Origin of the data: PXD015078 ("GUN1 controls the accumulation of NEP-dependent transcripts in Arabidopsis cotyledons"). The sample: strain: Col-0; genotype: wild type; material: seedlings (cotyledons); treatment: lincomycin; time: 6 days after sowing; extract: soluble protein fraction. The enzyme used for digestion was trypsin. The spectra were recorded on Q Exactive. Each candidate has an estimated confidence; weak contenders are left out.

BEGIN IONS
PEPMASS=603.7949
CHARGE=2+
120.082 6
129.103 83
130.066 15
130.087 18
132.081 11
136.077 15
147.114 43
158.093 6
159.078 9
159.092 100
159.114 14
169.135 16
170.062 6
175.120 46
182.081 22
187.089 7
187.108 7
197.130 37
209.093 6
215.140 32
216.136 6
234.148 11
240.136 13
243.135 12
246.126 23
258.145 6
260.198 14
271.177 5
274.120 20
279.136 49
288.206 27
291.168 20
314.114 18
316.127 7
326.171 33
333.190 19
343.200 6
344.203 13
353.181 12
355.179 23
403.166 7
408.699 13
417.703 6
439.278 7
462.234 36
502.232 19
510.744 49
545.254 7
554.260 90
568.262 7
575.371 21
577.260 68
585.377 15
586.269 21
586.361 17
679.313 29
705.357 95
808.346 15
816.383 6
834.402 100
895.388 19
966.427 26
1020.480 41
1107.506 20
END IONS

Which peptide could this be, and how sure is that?
1) VSWEKDETGR: very high

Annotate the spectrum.
y1 = 175.120, y3 = 333.190, y4 = 462.234, y5 = 577.260, y6 = 705.357, y6++ = 353.181, y7 = 834.402, y7++ = 417.703, y8 = 1020.480, y8++ = 510.744, y9 = 1107.506, y9++ = 554.260, b2 = 187.108, b4 = 502.232, y1-NH3 = 158.093, y7-H2O = 816.383, y7-H2O++ = 408.699, y9-H2O++ = 545.254, b3-H2O = 355.179, a2 = 159.114, internal TG = 159.078, internal EK-H2O = 240.136, internal SW-CO = 246.126, internal EK = 258.145, internal SW = 274.120, internal SWE = 403.166, immonium W = 159.092